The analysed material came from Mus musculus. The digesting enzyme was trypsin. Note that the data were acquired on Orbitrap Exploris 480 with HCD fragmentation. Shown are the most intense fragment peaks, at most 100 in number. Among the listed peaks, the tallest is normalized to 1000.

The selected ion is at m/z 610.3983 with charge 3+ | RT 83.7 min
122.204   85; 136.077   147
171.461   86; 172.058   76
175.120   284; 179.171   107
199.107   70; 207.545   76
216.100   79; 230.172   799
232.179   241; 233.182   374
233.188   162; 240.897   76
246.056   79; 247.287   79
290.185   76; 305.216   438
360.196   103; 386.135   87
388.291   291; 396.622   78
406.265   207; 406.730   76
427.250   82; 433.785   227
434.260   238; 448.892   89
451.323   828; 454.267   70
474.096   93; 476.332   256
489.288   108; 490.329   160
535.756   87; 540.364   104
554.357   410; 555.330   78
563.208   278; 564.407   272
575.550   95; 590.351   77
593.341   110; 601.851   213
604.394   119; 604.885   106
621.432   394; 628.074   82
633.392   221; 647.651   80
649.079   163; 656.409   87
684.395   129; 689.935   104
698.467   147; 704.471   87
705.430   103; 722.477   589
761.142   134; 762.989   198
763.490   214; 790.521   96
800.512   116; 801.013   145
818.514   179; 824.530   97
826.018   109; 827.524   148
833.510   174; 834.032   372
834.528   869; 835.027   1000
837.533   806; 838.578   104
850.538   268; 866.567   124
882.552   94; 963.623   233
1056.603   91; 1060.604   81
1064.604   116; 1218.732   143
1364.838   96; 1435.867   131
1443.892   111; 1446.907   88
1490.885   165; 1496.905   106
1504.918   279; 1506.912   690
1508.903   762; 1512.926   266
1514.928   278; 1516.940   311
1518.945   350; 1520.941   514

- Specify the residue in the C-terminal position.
  Lysine, i.e. K.

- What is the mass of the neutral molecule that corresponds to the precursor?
  Mass (neutral) 1828.173 Da, computed as (m/z − 1.00728) × 3.

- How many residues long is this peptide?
  Its length is 8 residues.

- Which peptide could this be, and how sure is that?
  * (+304.21)-EK(+304.21)IQTGLK(+304.21) [confident]

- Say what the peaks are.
  451.323: y_1+, 722.477: y_4+, 305.216: whole tag, 554.357: b_4++, 621.432: y_3+, 564.407: y_2+, 850.538: y_5+, 434.260: b_1+, 963.623: y_6+, 433.785: b_2++, 633.392: b_6++, 406.265: a_1+, 833.510: y_5-NH3+, 490.329: b_3++, 698.467: y_7++, 866.567: b_2+, 604.394: parent-H2O+++, 604.885: b_5++, 689.935: b_7++, 704.471: y_4-H2O+

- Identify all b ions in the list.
  b1, b2, b3, b4, b5, b6 and b7.

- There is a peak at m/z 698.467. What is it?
  The peak at m/z 698.467 comes from y_7++, that is, the last 7 residues (KIQTGLK), charge 2+.

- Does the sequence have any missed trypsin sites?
  1, namely after K2.